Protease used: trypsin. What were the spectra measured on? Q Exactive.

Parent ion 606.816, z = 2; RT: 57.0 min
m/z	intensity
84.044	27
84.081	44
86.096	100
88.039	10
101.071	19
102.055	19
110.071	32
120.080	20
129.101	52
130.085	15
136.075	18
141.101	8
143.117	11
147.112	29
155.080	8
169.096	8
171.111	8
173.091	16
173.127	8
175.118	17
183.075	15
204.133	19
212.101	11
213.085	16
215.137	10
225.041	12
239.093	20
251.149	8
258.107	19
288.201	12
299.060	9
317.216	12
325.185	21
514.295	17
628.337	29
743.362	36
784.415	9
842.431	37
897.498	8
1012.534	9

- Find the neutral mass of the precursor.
  M = (m/z − 1.00728) × 2 = 1211.617 Da.

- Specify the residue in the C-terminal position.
  R, arginine.

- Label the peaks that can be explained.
  175.118 is y1 | 288.201 is y2 | 514.295 is y4 | 628.337 is y5 | 743.362 is y6 | 842.431 is y7 | 1012.534 is y9 | 258.107 is b3 | 183.075 is b2-H2O | 102.055 is a1 | 173.091 is a2 | 143.117 is internal-GL-CO | 171.111 is internal-GL | 212.101 is internal-NP | 84.044 is Imm-E-H2O | 86.096 is Imm-L/I | 88.039 is Imm-D

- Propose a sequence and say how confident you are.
  EAGLVDNPELR (prob. 99%)

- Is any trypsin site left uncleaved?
  None present.

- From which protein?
  F-box protein 22 (FBXO22, A0A671WF76), residues 200 to 210.

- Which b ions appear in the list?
  b3.